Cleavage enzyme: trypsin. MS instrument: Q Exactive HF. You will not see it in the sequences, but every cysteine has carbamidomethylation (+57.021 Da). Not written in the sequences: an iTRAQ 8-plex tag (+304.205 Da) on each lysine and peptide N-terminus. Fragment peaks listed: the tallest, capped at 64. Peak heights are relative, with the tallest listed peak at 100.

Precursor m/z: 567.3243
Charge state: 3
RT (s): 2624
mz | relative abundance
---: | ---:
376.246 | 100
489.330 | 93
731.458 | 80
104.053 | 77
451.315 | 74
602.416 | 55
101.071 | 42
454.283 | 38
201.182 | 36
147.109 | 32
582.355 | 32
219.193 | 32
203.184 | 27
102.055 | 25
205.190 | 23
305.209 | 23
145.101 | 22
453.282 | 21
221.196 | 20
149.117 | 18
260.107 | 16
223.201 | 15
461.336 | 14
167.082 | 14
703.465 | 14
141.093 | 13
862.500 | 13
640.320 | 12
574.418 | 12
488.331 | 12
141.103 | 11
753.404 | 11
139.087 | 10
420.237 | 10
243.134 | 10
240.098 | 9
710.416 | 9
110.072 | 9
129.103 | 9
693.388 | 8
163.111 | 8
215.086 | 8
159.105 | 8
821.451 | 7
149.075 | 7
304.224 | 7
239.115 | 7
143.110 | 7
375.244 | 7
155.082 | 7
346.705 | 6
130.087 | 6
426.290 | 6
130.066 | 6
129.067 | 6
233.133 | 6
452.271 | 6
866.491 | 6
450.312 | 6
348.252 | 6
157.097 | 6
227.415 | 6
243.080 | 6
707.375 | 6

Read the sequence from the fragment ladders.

Precursor record: m/z 567.3243 | charge 3+ | neutral mass 1698.951 Da.

Starting from water plus a proton (19.018), the y series reads from the C-terminus:
y1 451.315: +432.297 = K(+304.21)
y2 582.355: +131.040 = M
y3 710.416: +128.061 = Q
Last y ion to whole peptide (MH+): 989.54 = an unassigned stretch

The b series is read from the N-terminus and starts from a proton (1.007):
b1 376.246: +375.239 = A with the terminal +304.21
b2 489.330: +113.084 = L/I
b3 602.416: +113.086 = L/I
b4 731.458: +129.042 = E
b5 862.500: +131.042 = M

Across the two ladders, b 862.500 to the complement of y 710.416: 128.05 = Q

This spectrum was matched to ALLEMQQMK, which has a computed mass of 1698.962 Da. The ladders do not distinguish L from I.

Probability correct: 0.99
Assigned peaks:
Q immonium: 101.071
E immonium: 102.055
M immonium: 104.053
internal LE: 243.134
internal MQ: 260.107
cleaved tag: 305.209
a1: 348.252
b1: 376.246
y1: 451.315
a2: 461.336
b2: 489.330
a3: 574.418
y2: 582.355
b3: 602.416
y3-NH3: 693.388
a4: 703.465
y3: 710.416
b4: 731.458
y4-NH3: 821.451
b5: 862.500